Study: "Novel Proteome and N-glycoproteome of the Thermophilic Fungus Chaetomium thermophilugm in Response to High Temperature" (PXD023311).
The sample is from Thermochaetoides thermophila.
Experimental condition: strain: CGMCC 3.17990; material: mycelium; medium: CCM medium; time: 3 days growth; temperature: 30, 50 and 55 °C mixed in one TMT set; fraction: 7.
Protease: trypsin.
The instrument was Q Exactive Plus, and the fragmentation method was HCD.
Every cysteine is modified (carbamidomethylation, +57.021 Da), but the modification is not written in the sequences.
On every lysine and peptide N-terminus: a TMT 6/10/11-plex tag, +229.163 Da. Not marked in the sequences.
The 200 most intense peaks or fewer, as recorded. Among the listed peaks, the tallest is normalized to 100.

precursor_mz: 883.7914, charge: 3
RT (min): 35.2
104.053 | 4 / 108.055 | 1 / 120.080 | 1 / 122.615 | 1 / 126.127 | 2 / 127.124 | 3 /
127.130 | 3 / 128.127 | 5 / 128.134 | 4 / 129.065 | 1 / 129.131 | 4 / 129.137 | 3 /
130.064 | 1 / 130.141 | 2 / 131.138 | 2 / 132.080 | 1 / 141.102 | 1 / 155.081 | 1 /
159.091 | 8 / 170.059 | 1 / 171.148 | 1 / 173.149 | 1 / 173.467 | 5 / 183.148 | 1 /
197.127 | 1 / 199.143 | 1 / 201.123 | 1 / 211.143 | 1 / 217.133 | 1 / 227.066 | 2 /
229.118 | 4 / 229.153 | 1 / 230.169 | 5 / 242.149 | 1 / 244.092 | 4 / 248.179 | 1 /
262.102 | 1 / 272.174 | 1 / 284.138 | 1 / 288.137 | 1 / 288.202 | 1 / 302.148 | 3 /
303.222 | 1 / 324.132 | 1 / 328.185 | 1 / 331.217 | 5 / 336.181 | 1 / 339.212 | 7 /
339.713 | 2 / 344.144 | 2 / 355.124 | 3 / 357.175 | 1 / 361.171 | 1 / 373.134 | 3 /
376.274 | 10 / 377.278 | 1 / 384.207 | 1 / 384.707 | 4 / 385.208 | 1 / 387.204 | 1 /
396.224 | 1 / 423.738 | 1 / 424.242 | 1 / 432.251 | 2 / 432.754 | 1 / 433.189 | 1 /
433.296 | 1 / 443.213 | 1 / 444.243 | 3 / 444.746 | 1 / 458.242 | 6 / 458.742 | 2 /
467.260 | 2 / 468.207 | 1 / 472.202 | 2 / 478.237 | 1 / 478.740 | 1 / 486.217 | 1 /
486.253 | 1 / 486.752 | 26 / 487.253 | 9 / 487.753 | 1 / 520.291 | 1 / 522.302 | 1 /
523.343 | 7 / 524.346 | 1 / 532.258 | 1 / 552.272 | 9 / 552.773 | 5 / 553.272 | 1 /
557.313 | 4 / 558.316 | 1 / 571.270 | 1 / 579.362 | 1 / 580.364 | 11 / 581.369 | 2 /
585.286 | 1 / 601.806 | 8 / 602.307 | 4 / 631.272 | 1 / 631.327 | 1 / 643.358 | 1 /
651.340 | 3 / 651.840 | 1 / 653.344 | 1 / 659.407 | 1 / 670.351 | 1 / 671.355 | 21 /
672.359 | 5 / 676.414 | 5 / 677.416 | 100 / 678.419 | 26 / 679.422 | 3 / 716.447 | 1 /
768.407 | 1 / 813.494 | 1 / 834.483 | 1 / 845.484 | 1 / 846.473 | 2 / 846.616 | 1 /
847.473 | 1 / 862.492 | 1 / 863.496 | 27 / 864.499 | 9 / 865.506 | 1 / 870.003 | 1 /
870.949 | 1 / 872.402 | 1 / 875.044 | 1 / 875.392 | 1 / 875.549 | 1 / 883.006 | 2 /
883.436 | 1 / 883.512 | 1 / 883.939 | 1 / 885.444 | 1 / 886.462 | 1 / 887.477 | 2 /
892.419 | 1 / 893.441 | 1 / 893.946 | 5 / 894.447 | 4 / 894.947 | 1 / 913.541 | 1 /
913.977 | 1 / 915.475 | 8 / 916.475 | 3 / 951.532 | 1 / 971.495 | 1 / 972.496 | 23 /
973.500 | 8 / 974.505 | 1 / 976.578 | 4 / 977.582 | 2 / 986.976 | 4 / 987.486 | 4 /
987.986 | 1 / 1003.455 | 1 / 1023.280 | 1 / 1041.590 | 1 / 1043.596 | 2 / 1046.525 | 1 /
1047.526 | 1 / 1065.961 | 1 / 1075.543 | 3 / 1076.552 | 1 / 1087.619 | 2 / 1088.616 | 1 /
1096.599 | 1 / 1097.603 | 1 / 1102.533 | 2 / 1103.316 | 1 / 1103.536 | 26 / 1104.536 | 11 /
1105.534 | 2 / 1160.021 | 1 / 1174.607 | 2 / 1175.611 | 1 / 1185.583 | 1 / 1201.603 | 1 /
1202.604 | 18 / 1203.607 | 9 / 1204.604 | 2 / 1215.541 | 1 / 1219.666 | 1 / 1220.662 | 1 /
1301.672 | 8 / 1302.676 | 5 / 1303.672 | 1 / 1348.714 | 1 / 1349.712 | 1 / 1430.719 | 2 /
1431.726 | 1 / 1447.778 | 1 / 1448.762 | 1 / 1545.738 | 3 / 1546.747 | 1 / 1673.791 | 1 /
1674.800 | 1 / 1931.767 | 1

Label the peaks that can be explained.
y1 +K 376.274
y2 +F 523.343
y3 +G 580.364
y4 +P 677.416
y4++ 339.212
y5 +W 863.496
y5++ 432.251
y6 +L 976.578
y8 +DQ 1219.666
y9 +E 1348.714
y10 +V 1447.778
b1 +T 331.217
b3 +PE 557.313
b4 +N 671.355
b5 +P 768.407
b6 +F 915.475
b7 +G 972.496
b8 +M 1103.536
b9 +V 1202.604
b10 +V 1301.672
b11 +E 1430.719
b12 +D 1545.738
b13 +Q 1673.791
y4-H2O 659.407
y5-NH3 846.473
y5-NH3++ 423.738
y7-NH3 1087.619
b4-H2O 653.344
b9-NH3 1185.583
a1 303.222
a4 643.358
a6 887.477
a8 1075.543
a9 1174.607
internal PG 155.081
internal VV-CO 171.148
internal VV 199.143
internal VE-CO 201.123
internal VE 229.118
internal QL 242.149
internal EN 244.092
internal WP 284.138
internal GMV 288.137
internal PFG 302.148
internal VVE 328.185
internal VED 344.144
internal EDQ-H2O 355.124
internal DQL 357.175
internal EDQ 373.134
internal GMVV 387.204
internal PFGM 433.189
internal VVED 443.213
internal VEDQ 472.202
internal EDQL 486.217
internal PFGMV 532.258
internal PFGMVV 631.327
immonium M 104.053
immonium F 120.080
immonium W 159.091
tag ion 230.169
reporter 126.127
reporter 127.124
reporter 127.130
reporter 128.127
reporter 128.134
reporter 129.131
reporter 129.137
reporter 130.141
reporter 131.138
y4++ 13C 339.713
y1 13C 377.278
y5-NH3++ 13C 424.242
y5++ 13C 432.754
y2 13C 524.346
b3 13C 558.316
y3 13C 581.369
b4 13C 672.359
y4 13C 678.419
y4 13C2 679.422
y5-NH3 13C 847.473
y5 13C 864.499
y5 13C2 865.506
b6 13C 916.475
b7 13C 973.500
b7 13C2 974.505
y6 13C 977.582
a8 13C 1076.552
y7-NH3 13C 1088.616
b8 13C 1104.536
b8 13C2 1105.534
a9 13C 1175.611
b9 13C 1203.607
b9 13C2 1204.604
y8 13C 1220.662
b10 13C 1302.676
b10 13C2 1303.672
y9 13C 1349.712
b11 13C 1431.726
b12 13C 1546.747
b13 13C 1674.800

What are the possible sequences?
TPENPFGMVVEDQLWPGFK [0.99]

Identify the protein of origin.
Uncharacterized protein (CTHT_0024080, G0S549, Chaetomium thermophilum), residues 358 to 376.

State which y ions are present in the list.
y1, y2, y3, y4, y5, y6, y8, y9 and y10.